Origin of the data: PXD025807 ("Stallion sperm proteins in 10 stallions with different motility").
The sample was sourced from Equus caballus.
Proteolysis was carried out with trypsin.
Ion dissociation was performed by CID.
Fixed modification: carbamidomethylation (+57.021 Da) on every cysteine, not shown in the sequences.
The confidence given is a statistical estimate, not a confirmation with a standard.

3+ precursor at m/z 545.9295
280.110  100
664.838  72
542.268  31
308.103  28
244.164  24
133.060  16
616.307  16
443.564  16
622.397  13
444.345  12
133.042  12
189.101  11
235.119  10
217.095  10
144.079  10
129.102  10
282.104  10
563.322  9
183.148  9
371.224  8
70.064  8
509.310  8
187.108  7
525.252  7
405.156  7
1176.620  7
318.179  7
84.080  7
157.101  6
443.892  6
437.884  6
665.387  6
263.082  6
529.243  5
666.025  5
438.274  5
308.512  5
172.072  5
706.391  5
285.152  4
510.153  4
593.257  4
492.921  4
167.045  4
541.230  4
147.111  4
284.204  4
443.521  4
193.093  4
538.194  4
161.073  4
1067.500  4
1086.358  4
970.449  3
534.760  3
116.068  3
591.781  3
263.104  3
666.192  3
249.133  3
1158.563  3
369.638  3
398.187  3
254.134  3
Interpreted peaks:
| m/z | ion |
|---|---|
| 147.111 | y1 |
| 244.164 | y2 |
| 509.310 | y4 |
| 622.397 | y5 |
| 616.307 | y11²⁺ |
| 664.838 | y12²⁺ |
| 308.103 | b2 |
| 405.156 | b3 |
| 129.102 | y1-H2O |
| 133.042 | a1 |
| 280.110 | a2 |
| 235.119 | int. HP |
| 70.064 | immonium P |
| 84.080 | immonium K-NH3 |
Leading candidate: CFPGYGMNSLKHPK, 90%
Modifications: only the fixed ones
Molecular formula: C73H110N20O19S2
Calculated mass: 1634.7698 Da
Intensity explained: 50%
Cleavages seen: 6 of 13
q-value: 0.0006
Protein match: Zona pellucida binding protein (ZPBP, A0A3Q2GWC0)
Location: 434-447
Taxon: Equus caballus